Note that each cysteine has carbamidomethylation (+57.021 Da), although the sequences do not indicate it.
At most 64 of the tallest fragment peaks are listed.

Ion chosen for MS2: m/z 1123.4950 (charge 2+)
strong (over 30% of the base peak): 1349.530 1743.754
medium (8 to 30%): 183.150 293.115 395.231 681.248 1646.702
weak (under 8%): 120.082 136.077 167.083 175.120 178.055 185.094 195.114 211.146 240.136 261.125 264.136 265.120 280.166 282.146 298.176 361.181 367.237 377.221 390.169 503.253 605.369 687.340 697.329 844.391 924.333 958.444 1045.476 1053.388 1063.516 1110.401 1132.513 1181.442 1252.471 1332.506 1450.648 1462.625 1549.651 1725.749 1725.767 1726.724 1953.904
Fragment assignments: y1+ +R 175.120; y3+ +GE 361.181; y5+ +CC 681.248; y7+ +QD 924.333; y8+ +E 1053.388; y9+ +G 1110.401; y10+ +A 1181.442; y11+ +A 1252.471; y12+ +P 1349.530; y13+ +L 1462.625; y14+ +S 1549.651; y15+ +P 1646.702; y16+ +P 1743.754; y18+ +PL 1953.904; b2+ +YE 293.115; b3+ +P 390.169; b4+ +L 503.253; y12-NH3+ 1332.506; y16-H2O+ 1725.749; y16-NH3+ 1726.724; a2+ 265.120; int(PS-H2O) 167.083; int(PL-CO) 183.150; int(PS) 185.094; int(PP) 195.114; int(PL) 211.146; int(PAA) 240.136; int(PPS-H2O) 264.136; int(PSL-H2O) 280.166; int(PPS) 282.146; int(PSL) 298.176; int(LPPS) 395.231; int(PLPPSL) 605.369; immonium Y 136.077
Peptide: YEPLPPSLPAAGEQDCCGER (0.99)
Modifications: only the fixed ones; Calculated monoisotopic mass: 2244.9780 Da; Error: -1.1 ppm; Explained intensity: 91%; Bond coverage: 15 of 19; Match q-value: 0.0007; Measured neutral mass: 2244.975 Da; Order not fixed by the main ion series: Y1-E2, Q14-D15, G18-E19

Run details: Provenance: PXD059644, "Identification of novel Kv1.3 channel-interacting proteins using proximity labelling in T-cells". The sample comes from Homo sapiens. Sample details: strain: Jurkat clone E6-1; material: cells; medium: RPMI-1640 with 10% FBS. Digestion enzyme: trypsin. Mass spectrometer used: Q Exactive. Fragment m/z values are singly charged equivalents where a charge could be assigned, and as recorded otherwise.